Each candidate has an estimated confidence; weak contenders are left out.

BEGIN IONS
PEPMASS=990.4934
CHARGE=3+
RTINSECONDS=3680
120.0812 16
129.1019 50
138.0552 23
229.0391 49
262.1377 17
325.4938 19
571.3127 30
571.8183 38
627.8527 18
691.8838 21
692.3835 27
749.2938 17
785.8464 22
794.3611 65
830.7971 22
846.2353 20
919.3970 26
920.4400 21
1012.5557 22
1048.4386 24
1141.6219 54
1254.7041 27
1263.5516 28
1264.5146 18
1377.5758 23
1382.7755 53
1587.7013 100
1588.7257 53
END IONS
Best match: KAKTQDGVALEIQPLNSQEGIDNEEKD (90%)
Theoretical neutral mass: 2968.4625 Da
Error: -1.4 ppm
Cleavages seen: 8 of 26
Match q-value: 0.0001
Protein: Plasma membrane calcium-transporting ATPase 4 (ATP2B4, P23634)
Location: 312-338
Residues the ladder does not order: K1-E11, P14-L15, N16-Q18, G20-I21, D22-E25, K26-D27
What each peak is:
1587.7013 → y14
794.3611 → y14^2
1141.6219 → b11
1382.7755 → b13
571.8183 → b11^2 M+1
571.3127 → b11^2
692.3835 → b13^2 M+1
1254.7041 → b12
919.3970 → y8
1048.4386 → y9
1377.5758 → y12
785.8464 → y14-17^2
691.8838 → b13^2
627.8527 → b12^2
749.2938 → y6
262.1377 → y2

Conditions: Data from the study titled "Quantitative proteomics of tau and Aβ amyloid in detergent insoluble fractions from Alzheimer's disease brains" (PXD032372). In terms of species, the sample is from Homo sapiens. Sample details: material: frontal cortex; clinical group: Alzheimer's disease. Proteins were digested with Lys-N. Instrument = Orbitrap Eclipse; fragmentation = HCD.